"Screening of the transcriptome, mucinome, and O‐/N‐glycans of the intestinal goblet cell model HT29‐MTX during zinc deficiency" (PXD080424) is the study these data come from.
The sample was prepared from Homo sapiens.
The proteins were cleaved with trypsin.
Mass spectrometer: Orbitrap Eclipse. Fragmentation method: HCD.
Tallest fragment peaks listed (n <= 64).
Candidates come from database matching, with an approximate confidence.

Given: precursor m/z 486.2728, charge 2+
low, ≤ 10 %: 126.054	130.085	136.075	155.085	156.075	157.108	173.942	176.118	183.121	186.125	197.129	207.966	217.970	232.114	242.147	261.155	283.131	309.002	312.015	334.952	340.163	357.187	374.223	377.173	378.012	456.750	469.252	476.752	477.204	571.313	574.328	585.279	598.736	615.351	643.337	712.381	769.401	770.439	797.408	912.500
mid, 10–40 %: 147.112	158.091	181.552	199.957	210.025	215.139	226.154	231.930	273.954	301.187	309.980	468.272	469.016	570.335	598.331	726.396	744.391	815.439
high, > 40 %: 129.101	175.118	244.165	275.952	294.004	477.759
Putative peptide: RAEQIQAR
Assignment confidence: 0.99
Molecular formula: C39H70N16O13; Calculated monoisotopic mass: 970.5308 Da; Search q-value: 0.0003; Source protein: Deoxyribose-phosphate aldolase (DERA, Q9Y315); Position in protein: 28-35; Order not fixed by the main ion series: Q4-I5
Fragment ions:
y(1)-H2O 157.108
y(1)-NH3 158.091
y(1) 175.118
b(3)-NH3 340.163
b(3) 357.187
parent-NH3^2 477.759
a(5) 570.335
b(5) 598.331
y(5) 615.351
b(6) 726.396
y(6) 744.391
y(7) 815.439